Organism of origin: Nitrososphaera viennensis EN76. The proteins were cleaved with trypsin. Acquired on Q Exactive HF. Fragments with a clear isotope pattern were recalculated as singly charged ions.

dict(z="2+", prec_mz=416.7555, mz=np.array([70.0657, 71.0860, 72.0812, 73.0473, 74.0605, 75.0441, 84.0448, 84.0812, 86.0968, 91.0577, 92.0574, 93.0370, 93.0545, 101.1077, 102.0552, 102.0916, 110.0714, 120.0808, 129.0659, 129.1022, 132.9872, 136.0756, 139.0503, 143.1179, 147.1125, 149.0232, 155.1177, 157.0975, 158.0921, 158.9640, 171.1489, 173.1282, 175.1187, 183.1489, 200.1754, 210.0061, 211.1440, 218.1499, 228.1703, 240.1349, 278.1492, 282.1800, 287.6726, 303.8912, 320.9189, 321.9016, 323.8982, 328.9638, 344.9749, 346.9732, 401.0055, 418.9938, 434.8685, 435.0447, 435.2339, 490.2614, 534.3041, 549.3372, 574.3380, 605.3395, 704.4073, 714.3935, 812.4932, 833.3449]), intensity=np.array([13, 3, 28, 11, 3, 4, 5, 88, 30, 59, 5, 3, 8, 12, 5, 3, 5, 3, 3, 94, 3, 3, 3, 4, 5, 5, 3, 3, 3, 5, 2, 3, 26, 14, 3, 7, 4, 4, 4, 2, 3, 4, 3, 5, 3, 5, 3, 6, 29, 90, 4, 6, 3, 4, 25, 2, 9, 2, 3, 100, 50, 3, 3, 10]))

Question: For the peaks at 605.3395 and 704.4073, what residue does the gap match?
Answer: The spacing comes out at 99.0678. That corresponds to valine (V), residue mass 99.0684.

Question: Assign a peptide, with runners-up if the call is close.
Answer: KVAVPYR
Estimated probability: 0.99
Competing matches: none close

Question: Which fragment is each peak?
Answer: immonium P (70.0657) | immonium V (72.0812) | immonium K-NH3 (84.0812) | a1 (101.1077) | immonium Y (136.0756) | y1-NH3 (158.0921) | y1 (175.1187) | a2 (200.1754) | b2-NH3 (211.1440) | b2 (228.1703) | b3-NH3 (282.1800) | y3 (435.2339) | y4 (534.3041) | y5 (605.3395) | y6 (704.4073)

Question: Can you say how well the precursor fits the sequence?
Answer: The calculated m/z comes out at 416.7556, for an error of -0.3 ppm.

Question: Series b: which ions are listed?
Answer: b2.

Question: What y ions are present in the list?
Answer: y1, y3, y4, y5 and y6.

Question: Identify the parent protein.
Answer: Large ribosomal subunit protein uL22 (rpl22p, A0A060HD96), residues 59 to 65.